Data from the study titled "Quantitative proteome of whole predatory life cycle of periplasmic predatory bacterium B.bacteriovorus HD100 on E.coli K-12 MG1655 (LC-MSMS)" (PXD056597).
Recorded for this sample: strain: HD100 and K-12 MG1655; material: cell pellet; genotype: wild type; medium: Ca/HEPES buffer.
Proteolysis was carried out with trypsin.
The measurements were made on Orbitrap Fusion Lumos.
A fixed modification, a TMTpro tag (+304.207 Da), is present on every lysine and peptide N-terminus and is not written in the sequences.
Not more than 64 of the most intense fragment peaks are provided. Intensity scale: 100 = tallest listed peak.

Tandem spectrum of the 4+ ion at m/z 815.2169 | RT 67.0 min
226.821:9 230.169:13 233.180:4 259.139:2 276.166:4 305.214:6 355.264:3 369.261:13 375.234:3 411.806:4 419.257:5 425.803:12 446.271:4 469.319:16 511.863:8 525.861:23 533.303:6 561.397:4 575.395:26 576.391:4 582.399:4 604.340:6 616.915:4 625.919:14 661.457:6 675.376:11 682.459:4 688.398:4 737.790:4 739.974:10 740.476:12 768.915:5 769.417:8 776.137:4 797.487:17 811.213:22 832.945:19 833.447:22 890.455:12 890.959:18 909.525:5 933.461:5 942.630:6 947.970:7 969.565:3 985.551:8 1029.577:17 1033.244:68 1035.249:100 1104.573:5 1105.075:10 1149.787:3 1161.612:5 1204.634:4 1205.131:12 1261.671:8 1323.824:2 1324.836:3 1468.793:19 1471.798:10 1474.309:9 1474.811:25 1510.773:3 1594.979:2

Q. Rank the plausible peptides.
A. {"KISLVTLDDQGKNEEAASAVTR": "confident"}

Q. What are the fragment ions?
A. 259.139 is y2-NH3 | 276.166 is y2 | 305.214 is whole tag | 369.261 is b1^2 | 375.234 is y3 | 425.803 is b2^2 | 446.271 is y4 | 469.319 is b3^2 | 525.861 is b4^2 | 533.303 is y5 | 575.395 is b5^2 | 604.340 is y6 | 616.915 is b6-H2O^2 | 625.919 is b6^2 | 675.376 is y7 | 682.459 is b7^2 | 737.790 is b12^3 | 739.974 is b8^2 | 740.476 is b8^2 isotope | 768.915 is y12^2 | 769.417 is y12^2 isotope | 797.487 is b9^2 | 832.945 is y13^2 | 833.447 is y13^2 isotope | 890.455 is y14^2 | 890.959 is y14^2 isotope | 933.461 is y9 | 947.970 is y15^2 | 1104.573 is y18^2 | 1105.075 is y18^2 isotope | 1149.787 is b5 | 1204.634 is y20^2
Looks chimeric with: NPATPLAPLK (2+, m/z 815.51): 661.457 is y3 | 688.398 is b4 | 942.630 is y6 | 969.565 is b7